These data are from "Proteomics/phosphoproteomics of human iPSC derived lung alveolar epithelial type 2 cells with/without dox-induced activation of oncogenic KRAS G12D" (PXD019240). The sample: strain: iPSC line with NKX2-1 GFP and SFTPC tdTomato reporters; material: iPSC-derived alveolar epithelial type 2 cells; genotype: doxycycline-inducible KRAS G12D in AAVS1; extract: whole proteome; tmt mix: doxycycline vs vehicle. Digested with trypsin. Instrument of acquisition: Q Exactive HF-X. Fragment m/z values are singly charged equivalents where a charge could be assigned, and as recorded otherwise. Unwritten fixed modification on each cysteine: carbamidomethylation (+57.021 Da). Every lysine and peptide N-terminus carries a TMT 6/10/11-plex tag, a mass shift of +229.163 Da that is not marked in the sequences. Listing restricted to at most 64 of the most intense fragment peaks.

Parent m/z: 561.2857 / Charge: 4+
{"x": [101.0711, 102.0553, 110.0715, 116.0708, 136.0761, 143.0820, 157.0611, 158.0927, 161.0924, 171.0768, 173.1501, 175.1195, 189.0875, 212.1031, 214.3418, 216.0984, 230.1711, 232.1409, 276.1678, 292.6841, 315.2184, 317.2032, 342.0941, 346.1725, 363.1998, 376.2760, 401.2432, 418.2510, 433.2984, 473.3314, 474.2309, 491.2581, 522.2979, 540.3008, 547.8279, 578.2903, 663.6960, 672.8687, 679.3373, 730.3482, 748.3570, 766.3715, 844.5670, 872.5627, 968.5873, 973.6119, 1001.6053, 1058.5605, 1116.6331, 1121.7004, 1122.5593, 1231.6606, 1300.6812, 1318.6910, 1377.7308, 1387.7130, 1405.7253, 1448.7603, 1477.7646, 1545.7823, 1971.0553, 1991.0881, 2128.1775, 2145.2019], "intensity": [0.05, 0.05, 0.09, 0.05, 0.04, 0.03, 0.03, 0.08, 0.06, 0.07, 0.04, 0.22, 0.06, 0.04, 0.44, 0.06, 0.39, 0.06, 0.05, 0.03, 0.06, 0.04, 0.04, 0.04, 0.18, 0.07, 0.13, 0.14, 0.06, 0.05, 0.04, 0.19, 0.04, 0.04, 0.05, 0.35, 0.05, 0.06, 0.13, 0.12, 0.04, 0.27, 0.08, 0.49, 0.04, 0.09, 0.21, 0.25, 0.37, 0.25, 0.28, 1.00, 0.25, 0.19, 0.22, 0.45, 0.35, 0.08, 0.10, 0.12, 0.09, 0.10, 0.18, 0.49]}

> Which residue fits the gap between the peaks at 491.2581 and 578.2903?
The gap comes to 87.0322. The residue that fits is serine (S), residue mass 87.0320.

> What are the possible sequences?
STPKEDDSSASTSQSTR (confidence 99%)

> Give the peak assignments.
b7 at 1231.6606 | b4 at 872.5627 | b9-H2O at 1387.7130 | whole tag at 230.1711 | b6 at 1116.6331 | b9 at 1405.7253 | y5 at 578.2903 | y7 at 766.3715 | b8-H2O at 1300.6812 | a9 at 1377.7308 | y1 at 175.1195 | b5 at 1001.6053 | b8 at 1318.6910 | y4 at 491.2581 | y3 at 363.1998 | b2 at 418.2510 | y6 at 679.3373 | b11-H2O at 1545.7823 | a5 at 973.6119 | a4 at 844.5670 | y1-NH3 at 158.0927 | int. ST-H2O at 171.0768 | int. ST-CO at 161.0924 | int. ST at 189.0875 | int. SQ at 216.0984 | immonium E at 102.0553 | immonium Q at 101.0711 | y2 at 276.1678 | y3-NH3 at 346.1725 | y7-H2O at 748.3570 | b1 at 317.2032 | y4-NH3 at 474.2309

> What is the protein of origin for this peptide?
Eukaryotic translation initiation factor 4B (EIF4B, P23588), residues 340 to 356.